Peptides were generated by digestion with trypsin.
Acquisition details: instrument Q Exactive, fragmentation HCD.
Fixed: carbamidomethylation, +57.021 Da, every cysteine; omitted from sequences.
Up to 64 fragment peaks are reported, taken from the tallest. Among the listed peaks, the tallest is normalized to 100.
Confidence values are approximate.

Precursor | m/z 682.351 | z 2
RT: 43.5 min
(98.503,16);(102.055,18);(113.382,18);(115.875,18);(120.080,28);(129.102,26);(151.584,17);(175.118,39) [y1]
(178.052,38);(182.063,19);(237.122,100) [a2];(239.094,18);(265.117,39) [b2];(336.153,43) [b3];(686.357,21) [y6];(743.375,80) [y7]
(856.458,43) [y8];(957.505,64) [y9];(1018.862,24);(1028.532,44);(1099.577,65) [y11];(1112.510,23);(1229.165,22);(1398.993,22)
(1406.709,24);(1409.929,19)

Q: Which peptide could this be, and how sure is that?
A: TYAATIGHSVSTR
How sure: almost certain